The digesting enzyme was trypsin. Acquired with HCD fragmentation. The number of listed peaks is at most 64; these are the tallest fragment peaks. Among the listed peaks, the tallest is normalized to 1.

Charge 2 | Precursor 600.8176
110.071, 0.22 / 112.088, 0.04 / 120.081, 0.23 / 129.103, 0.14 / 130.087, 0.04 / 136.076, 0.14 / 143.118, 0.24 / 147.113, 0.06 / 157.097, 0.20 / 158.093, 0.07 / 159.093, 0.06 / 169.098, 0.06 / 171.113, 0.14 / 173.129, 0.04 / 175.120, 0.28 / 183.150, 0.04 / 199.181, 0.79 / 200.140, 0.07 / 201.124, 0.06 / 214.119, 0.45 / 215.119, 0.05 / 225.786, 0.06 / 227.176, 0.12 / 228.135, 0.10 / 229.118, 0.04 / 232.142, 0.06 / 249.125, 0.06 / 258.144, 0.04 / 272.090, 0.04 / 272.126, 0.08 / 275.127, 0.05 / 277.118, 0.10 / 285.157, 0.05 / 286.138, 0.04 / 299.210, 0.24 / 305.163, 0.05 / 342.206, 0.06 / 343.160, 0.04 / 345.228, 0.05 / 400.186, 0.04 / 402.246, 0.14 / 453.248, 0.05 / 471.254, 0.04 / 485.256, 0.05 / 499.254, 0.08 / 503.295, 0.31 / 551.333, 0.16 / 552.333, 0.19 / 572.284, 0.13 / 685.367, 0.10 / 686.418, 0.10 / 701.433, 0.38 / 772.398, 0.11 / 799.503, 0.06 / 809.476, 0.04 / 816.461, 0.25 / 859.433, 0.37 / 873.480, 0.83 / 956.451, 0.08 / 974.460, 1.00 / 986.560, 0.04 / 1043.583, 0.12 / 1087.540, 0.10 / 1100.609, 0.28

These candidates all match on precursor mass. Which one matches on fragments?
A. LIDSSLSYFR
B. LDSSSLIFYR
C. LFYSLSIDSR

A, LIDSSLSYFR.

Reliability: 0.99
Peak labels:
112.088,imm(R-17)
120.081,imm(F)
136.076,imm(Y)
158.093,y1-17
175.120,y1
199.181,a2
227.176,b2
305.163,y2-17
342.206,b3
485.256,y3
572.284,y4
685.367,y5
772.398,y6
859.433,y7
956.451,y8-18
974.460,y8
1087.540,y9